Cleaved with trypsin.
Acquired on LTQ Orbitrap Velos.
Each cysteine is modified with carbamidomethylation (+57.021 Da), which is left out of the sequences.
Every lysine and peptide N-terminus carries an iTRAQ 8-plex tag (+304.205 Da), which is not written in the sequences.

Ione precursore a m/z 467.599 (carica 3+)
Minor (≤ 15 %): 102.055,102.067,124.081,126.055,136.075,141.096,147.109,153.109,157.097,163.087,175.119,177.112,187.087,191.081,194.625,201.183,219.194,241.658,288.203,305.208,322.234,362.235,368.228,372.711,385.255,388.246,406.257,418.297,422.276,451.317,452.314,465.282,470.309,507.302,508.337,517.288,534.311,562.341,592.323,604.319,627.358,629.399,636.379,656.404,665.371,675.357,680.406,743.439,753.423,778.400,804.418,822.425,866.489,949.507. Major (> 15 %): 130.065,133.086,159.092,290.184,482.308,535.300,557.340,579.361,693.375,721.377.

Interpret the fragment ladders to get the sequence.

With a charge of 3+, the precursor at m/z 467.599 amounts to 1399.775 Da as a neutral molecule.

Start at 19.018 (water plus a proton) and follow the y series from the C-terminus:
y1 175.119: +156.101 = R
y2 288.203: +113.084 = L/I
y3 385.255: +97.052 = P
y4 482.308: +97.053 = P
y5 579.361: +97.053 = P
y6 680.406: +101.045 = T
y7 866.489: +186.083 = W
Last y -> MH+ (whole peptide): 534.29 = a mass that would fit E + T, after taking off the terminal +304.21

b series, N-terminal residue first, counted from a proton (1.007):
b1 406.257: +405.250 = T with the terminal +304.21
b2 535.300: +129.043 = E
b3 721.377: +186.077 = W
b4 822.425: +101.048 = T

Record: peptide TEWTPPPLR, matched; mass 1399.777 Da, calculated. The mass differences alone cannot distinguish L from I.

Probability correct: 0.99
Identified fragments: y1 (175.119) | y2 (288.203) | y3 (385.255) | y4 (482.308) | y4^2 (241.658) | y5 (579.361) | y5^2 (290.184) | y6 (680.406) | y7 (866.489) | b1 (406.257) | b2 (535.300) | b3 (721.377) | b4 (822.425) | y3-17 (368.228) | y4-17 (465.282) | b2-18 (517.288) | b4-18 (804.418) | a2 (507.302) | imm. E (102.055) | imm. W (159.092)